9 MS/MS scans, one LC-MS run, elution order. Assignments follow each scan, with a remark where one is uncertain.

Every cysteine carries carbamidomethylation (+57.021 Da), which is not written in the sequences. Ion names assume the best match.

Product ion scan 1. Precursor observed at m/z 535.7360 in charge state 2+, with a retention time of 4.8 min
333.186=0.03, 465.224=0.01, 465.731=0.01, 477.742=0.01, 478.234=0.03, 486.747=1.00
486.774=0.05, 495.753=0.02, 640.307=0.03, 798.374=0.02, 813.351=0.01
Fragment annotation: y3+ +SAR (333.186), b6-H3PO4+ (640.307), b8-H3PO4+ (798.374), precursor-H3PO4++ (486.747)
Putative peptide: AVS(+79.97)REDSAR (prob. 75%); or anything else (prob. 25%)

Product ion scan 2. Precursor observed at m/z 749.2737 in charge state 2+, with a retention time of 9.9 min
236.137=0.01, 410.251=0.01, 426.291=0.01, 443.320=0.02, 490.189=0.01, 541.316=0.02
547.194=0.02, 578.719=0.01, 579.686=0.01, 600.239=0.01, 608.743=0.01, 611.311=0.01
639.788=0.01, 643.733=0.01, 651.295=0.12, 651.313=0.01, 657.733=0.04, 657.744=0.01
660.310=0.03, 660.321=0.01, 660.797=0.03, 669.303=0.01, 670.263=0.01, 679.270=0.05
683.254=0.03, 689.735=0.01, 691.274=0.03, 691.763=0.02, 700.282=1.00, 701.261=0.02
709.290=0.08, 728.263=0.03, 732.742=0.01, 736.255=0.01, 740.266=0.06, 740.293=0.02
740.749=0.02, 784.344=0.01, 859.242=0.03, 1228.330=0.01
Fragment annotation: y7+ (1228.330), b3+ +LRR (426.291), b4+ +D (541.316), b5+ +Y(+79.97) (784.344), y5-H3PO4+ (859.242), y8-H3PO4++ (643.733), precursor-H3PO4++ (700.282), precursor-H2O++ (740.266), precursor-NH3++ (740.749)
Putative peptide: LRRDY(+79.97)S(+79.97)Y(+79.97)ER (prob. 85%); or anything else (prob. 15%)
Calculated mass: 1496.5252 Da

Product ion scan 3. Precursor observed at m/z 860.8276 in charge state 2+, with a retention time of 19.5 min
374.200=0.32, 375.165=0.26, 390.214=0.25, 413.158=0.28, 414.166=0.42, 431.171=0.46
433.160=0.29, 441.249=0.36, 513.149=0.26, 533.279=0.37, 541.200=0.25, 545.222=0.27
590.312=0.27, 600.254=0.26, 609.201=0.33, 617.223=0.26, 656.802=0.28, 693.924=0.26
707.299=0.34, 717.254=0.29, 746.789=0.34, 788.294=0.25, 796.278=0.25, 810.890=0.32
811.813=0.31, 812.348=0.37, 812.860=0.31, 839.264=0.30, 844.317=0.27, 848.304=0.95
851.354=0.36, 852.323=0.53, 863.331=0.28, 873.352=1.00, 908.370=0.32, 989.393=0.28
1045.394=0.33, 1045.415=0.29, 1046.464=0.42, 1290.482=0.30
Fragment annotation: y8+ (873.352), y10+ +GD (1045.394), y12+ +NM (1290.482), y14++ +AM (746.789), b6+ (431.171), b10+ (848.304), b6-H2O+ (413.158), precursor-NH3++ (852.323)
Putative peptide: GGGGAMNMGDPY(+79.97)GSGGQK (prob. 80%); or anything else (prob. 20%)

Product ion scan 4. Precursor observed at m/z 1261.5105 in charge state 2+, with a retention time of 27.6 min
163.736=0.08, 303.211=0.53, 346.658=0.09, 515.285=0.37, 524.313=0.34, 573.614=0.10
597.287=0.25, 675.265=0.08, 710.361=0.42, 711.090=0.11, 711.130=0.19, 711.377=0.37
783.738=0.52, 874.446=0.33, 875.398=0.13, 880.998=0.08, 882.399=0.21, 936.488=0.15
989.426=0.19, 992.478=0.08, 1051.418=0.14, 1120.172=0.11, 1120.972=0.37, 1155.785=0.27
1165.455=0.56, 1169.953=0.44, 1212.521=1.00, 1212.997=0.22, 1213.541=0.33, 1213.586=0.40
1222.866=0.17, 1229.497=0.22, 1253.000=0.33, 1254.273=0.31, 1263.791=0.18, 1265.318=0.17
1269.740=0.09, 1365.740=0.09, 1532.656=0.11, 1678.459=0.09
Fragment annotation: y2+ +KR (303.211), y4+ +PD (515.285), y8+ (989.426), b6+ (597.287), b7+ +I (710.361), b21-H2O++ (1165.455), precursor-H3PO4++ (1212.521), precursor-NH3++ (1253.000)
Putative peptide: AIPEDAIPEES(+79.97)GDEDEDDPDKR (prob. 50%); or anything else (prob. 50%)

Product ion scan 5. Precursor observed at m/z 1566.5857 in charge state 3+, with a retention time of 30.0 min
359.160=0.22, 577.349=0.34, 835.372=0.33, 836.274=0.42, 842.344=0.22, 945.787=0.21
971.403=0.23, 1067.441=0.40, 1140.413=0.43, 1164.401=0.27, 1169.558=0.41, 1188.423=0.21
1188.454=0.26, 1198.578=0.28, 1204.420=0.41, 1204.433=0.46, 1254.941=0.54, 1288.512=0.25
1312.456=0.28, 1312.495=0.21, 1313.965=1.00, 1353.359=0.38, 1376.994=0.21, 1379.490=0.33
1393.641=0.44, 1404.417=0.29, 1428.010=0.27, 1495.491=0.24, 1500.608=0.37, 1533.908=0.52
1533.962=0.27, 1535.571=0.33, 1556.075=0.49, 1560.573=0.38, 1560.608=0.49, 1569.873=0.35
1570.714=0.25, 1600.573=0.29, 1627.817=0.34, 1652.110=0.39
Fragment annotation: y7+ (835.372), y10+ +GT(+79.97)D (1188.423), y20++ (1204.433), y21++ +T (1254.941), y22++ +D (1312.456), y23++ +E (1376.994), y26++ +DTT (1535.571), b7+ (842.344), b8+ +E (971.403), precursor-NH3+++ (1560.573), int TEQ (359.160)
Putative peptide: VEEEPEEEPEETAEDTTEDTEQDEDEEMDVGT(+79.97)DEEEETAK isolated at M+1 (prob. 30%); or VEEEPEEEPEETAEDTTEDTEQDEDEEMDVGTDEEEET(+79.97)AK isolated at M+1 (prob. 15%); or anything else (prob. 55%)
Localization is not certain.

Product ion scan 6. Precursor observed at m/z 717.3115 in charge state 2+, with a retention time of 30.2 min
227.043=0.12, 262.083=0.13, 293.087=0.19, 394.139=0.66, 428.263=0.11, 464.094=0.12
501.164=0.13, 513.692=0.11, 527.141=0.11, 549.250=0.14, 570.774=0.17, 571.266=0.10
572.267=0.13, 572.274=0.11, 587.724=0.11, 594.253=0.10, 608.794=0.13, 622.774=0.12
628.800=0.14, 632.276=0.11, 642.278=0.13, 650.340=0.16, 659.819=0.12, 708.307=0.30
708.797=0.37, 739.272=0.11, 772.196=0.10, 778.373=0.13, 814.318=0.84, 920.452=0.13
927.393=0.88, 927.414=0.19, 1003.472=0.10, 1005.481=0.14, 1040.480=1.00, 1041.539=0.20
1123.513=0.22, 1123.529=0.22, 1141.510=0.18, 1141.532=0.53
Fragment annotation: y2+ +CN (293.087), y3+ +T (394.139), b6+ (814.318), b7+ +I (927.393), b8+ +L (1040.480), b9+ +T (1141.532), b9++ (571.266), b9-H2O+ (1123.513), b10-H2O++ (642.278), precursor-H2O++ (708.307), precursor-NH3++ (708.797)
Putative peptide: RVEDAY(+79.97)ILTCN (prob. 70%); or anything else (prob. 30%)

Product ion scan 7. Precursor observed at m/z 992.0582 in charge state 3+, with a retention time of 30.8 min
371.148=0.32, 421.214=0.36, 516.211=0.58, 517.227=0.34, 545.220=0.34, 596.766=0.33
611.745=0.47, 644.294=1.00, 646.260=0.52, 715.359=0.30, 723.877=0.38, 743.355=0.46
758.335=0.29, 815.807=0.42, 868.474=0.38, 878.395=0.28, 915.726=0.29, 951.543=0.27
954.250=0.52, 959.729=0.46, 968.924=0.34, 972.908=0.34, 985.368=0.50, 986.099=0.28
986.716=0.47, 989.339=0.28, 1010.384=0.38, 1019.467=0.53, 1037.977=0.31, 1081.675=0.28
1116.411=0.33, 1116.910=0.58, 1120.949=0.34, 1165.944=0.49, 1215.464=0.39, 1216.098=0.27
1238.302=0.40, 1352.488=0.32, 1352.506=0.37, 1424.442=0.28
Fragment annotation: y19++ (1116.411), y20++ +V (1165.944), b5+ (545.220), b6+ +V (644.294), b7+ +V (743.355), a5+ (517.227), a7+ (715.359), y19++ isotope (1116.910)
Putative peptide: SDDNLVVDVSNEDPSS(+79.97)PRGS(+79.97)PAHS(+79.97)PR (prob. 10%); or SDDNLVVDVSNEDPS(+79.97)S(+79.97)PRGSPAHS(+79.97)PR (prob. 10%); or SDDNLVVDVSNEDPS(+79.97)SPRGS(+79.97)PAHS(+79.97)PR (prob. 5%); or SDDNLVVDVS(+79.97)NEDPSSPRGS(+79.97)PAHS(+79.97)PR (prob. 5%); or anything else (prob. 70%)
Localization is not certain.

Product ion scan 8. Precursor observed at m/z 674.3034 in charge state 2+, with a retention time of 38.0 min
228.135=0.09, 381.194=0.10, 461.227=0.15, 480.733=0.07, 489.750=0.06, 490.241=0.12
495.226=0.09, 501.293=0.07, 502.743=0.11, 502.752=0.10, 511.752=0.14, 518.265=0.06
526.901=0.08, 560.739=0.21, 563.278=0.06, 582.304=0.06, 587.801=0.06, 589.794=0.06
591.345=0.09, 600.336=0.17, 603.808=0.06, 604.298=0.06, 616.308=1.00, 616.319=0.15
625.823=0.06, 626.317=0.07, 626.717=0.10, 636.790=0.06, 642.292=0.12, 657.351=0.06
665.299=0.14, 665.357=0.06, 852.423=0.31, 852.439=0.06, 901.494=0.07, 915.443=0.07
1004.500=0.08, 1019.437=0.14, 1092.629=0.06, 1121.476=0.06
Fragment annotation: y4+ (495.226), y5+ +F (642.292), y7+ +PI (852.423), y8+ +S(+79.97) (1019.437), y9++ +T (560.739), b3+ +GGL (228.135), y8-H3PO4++ (461.227), y9-H3PO4++ (511.752), y11-H2O++ (636.790), b9-H3PO4+ (915.443), precursor-H2O++ (665.299)
Putative peptide: GGLTS(+79.97)PIFCSTK (prob. 99%)
Calculated mass: 1346.5942 Da

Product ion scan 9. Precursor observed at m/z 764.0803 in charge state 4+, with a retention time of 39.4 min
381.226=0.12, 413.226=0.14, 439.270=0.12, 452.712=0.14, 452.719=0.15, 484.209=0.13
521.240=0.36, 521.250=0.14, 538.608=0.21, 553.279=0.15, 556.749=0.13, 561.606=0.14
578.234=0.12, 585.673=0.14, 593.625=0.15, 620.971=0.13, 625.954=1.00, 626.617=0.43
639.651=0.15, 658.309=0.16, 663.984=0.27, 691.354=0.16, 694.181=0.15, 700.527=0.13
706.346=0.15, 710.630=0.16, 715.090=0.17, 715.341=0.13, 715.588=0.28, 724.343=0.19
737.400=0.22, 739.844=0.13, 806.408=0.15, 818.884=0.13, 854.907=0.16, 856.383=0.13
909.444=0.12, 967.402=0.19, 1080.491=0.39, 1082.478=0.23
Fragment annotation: no ion series assigned
Putative peptide: no reliable match

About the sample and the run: The material is from Homo sapiens. Conditions of this sample: strain: HEK293T; material: cell lysate; extract: TiO2 phosphopeptide enrichment. The peptides come from proteins digested with trypsin.